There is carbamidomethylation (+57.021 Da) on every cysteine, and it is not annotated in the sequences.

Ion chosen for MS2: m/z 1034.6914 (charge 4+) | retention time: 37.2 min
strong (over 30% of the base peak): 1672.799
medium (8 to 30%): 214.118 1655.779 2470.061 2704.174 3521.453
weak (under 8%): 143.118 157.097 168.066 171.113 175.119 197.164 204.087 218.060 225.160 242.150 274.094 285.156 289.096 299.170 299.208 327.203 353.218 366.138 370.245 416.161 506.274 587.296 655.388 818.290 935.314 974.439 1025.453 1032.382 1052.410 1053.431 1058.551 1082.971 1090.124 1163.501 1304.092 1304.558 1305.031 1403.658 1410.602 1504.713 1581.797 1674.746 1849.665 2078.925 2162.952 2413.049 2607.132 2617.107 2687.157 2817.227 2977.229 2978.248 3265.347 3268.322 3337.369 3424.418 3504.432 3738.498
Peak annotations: y1 (175.119); y7 (655.388); y10 (1058.551); y13 (1403.658); y14 (1504.713); y16 (1672.799); y18^2+ (974.439); y21 (2162.952); y22^2+ (1163.501); y23 (2413.049); y24 (2470.061); y25 (2607.132); y26 (2704.174); y28 (2978.248); y31 (3337.369); y32 (3424.418); y33 (3521.453); y35 (3738.498); b2 (157.097); b3 (214.118); b4 (327.203); y16-NH3 (1655.779); y26-NH3 (2687.157); y33-NH3 (3504.432); a4 (299.208); int(GL-CO) (143.118); int(GL) (171.113); int(GC) (218.060); int(GLA) (242.150); int(CQ) (289.096); int(GLAG) (299.170); int(CPSA) (416.161)
Best hit: GVGLAGCPSACQCNPHGSYGGTCDPATGQCSCRPGVGGLR
Match probability: 99%
Lower-ranked matches: nothing close
Chemical formula: C163H259N57O58S6
Error: -0.7 ppm
Explained intensity: 81%
Bonds covered: 21 of 39
Protein match: Agrin (AGRN, O00468)
Organism: Homo sapiens
Order taken from the database: G1-V2, G6-C7, A10-Q12, C13-N14, G20-T22, C23-D24, P25-A26, G28-C30, S31-R33, P34-L39

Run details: Species of origin: Homo sapiens. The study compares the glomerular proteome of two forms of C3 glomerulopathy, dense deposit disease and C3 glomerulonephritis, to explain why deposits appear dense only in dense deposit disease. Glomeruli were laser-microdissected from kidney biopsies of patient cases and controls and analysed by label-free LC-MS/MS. Recorded for this sample: material: laser-microdissected glomeruli (FFPE kidney biopsy); clinical group: C3 glomerulonephritis. The proteins underwent trypsin digestion.